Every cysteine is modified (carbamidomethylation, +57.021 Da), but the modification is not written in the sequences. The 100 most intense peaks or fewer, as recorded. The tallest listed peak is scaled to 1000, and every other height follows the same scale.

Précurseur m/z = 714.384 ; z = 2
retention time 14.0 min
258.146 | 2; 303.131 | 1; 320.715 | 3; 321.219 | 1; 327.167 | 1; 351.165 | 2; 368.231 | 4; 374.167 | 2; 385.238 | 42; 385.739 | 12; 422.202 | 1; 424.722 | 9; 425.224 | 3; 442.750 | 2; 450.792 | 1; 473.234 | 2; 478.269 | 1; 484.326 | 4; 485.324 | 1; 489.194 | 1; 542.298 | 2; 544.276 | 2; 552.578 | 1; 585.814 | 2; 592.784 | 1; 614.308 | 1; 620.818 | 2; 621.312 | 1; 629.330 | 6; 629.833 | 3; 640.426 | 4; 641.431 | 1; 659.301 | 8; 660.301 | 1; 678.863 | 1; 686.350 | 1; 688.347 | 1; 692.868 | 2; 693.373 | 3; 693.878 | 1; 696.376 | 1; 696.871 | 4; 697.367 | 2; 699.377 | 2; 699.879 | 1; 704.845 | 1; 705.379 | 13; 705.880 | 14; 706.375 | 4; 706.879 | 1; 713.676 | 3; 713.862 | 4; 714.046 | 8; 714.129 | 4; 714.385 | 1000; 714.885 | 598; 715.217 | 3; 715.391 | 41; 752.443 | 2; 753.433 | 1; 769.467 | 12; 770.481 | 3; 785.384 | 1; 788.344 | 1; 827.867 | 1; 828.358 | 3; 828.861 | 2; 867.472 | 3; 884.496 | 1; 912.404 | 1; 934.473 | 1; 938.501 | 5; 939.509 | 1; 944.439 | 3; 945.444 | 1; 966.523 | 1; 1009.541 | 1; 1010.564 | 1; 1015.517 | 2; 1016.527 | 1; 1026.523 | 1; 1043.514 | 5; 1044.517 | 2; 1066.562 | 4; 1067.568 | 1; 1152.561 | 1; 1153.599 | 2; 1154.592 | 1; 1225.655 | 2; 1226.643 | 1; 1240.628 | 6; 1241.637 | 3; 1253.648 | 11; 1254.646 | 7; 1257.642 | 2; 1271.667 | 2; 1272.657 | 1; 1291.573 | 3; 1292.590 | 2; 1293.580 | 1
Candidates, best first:
#1 AVSSGAADERVPLR (0.99)
Modified residues: none | Molecular formula: C59H102N20O21 | Theoretical neutral mass: 1426.7528 Da | Intensity explained: 92% | Bond coverage: 11 of 13 | Species: Myxococcus xanthus
Labelled peaks: 258.15 is b3 | 303.13 is internal-SSGA | 327.17 is b4-H2O | 368.23 is y3-NH3 | 442.75 is y7++ | 473.23 is b6 | 478.27 is y8++ | 484.33 is y4 | 542.30 is y10++ | 544.28 is b7 | 585.81 is y11++ | 620.82 is y12-NH3++ | 629.33 is y12++ | 629.83 is y12++ M+1 | 640.43 is y5 | 641.43 is y5 M+1 | 659.30 is b8 | 660.30 is b8 M+1 | 678.86 is y13++ | 705.38 is precursor-H2O++ | 705.88 is precursor-NH3++ | 706.38 is precursor-NH3++ M+1 | 706.88 is precursor-NH3++ M+2 | 714.39 is precursor++ | 714.89 is precursor++ M+1 | 715.39 is precursor++ M+2 | 752.44 is y6-NH3 | 769.47 is y6 | 788.34 is b9 | 867.47 is y7-NH3 | 884.50 is y7 | 938.50 is y8-NH3 | 939.51 is y8-NH3 M+1 | 944.44 is b10 | 945.44 is b10 M+1 | 1009.54 is y9-NH3 | 1015.52 is a11 | 1016.53 is a11 M+1 | 1043.51 is b11 | 1044.52 is b11 M+1 | 1066.56 is y10-NH3 | 1067.57 is y10-NH3 M+1 | 1153.60 is y11-NH3 | 1154.59 is y11-NH3 M+1 | 1225.66 is a13 | 1240.63 is y12-NH3 | 1241.64 is y12-NH3 M+1 | 1253.65 is b13 | 1254.65 is b13 M+1 | 1257.64 is y12

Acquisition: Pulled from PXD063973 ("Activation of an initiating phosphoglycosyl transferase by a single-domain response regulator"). Organism of origin: Myxococcus xanthus DK 1622. The sample: strain: DK1622 background; material: cells. The digest was prepared with trypsin. Fragmentation was carried out by HCD, with Orbitrap Exploris 480 as the instrument.